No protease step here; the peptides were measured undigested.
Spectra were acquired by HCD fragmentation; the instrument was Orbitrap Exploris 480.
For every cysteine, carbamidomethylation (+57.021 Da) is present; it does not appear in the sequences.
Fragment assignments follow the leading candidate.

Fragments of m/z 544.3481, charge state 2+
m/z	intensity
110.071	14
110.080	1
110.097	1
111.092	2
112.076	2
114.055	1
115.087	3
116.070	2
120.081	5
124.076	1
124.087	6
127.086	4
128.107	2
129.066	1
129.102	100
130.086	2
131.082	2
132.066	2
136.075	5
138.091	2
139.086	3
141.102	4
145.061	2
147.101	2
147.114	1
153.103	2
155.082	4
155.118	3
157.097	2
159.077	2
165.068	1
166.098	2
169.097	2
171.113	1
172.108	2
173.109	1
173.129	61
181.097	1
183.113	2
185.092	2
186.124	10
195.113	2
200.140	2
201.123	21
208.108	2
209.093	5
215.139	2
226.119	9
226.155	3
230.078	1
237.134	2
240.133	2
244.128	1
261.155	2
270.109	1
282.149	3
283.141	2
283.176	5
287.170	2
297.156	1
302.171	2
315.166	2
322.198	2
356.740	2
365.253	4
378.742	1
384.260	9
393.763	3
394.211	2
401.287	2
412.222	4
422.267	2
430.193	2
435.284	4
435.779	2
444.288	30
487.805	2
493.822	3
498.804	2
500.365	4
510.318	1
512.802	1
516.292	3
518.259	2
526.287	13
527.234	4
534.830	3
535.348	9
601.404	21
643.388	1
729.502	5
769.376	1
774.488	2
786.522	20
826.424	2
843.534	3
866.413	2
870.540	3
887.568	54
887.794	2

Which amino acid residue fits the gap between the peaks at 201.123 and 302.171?
Taking the difference yields 101.048, in agreement with threonine (T), residue mass 101.048.

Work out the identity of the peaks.
- y3, 401.287
- y5, 601.404
- y6, 729.502
- y6^2, 365.253
- y7, 786.522
- y7^2, 393.763
- y8, 887.568
- y8^2, 444.288
- y9^2, 493.822
- b2, 201.123
- b3, 302.171
- y3-NH3, 384.260
- y6-NH3^2, 356.740
- y8-NH3, 870.540
- y8-H2O^2, 435.284
- y8-NH3^2, 435.779
- b2-H2O, 183.113
- a2, 173.129
- internal TG-CO, 131.082
- internal TG, 159.077
- internal GK, 186.124
- internal TGK, 287.170

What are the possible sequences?
TVTGKTVRLL
How sure: 99%

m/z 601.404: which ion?
The peak at m/z 601.404 comes from y5, that is, the last 5 residues (TVRLL), charge 1+.

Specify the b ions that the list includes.
b2 and b3.

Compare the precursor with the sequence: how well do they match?
+5.1 ppm, based on a calculated m/z of 544.3453.